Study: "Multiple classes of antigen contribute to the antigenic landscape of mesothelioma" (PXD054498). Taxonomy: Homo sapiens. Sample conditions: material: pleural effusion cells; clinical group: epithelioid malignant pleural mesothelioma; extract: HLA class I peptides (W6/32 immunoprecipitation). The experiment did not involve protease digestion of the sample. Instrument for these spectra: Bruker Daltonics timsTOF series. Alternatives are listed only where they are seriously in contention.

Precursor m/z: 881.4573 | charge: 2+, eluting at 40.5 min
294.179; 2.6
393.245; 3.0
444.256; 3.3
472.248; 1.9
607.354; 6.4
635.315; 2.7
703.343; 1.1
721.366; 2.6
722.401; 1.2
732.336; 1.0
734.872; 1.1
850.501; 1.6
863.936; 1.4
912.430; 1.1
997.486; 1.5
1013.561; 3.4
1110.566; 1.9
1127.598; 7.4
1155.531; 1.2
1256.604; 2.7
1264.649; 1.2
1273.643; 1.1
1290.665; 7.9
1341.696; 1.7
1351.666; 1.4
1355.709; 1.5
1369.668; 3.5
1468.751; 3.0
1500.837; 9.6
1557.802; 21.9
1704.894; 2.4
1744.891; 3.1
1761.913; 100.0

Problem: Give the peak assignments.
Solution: 294.179 y(2) +FK | 393.245 y(3) +V | 722.401 y(6) +DTI | 850.501 y(7) +K | 1013.561 y(8) +Y | 1127.598 y(9) +N | 1290.665 y(10) +Y | 1557.802 y(13) +GPI | 1704.894 y(14) +F | 472.248 b(5) | 635.315 b(6) +Y | 912.430 b(8) +NY | 1155.531 b(10) +KD | 1256.604 b(11) +T | 1369.668 b(12) +I | 1468.751 b(13) +V | 734.872 b(13)++ | 1110.566 y(9)-NH3 | 1273.643 y(10)-NH3 | 732.336 b(7)-NH3 | 1351.666 b(12)-H2O | 444.256 a(5) | 1761.913 p

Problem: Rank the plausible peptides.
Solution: GFGPIYNYKDTIVFK
Estimated probability: 99%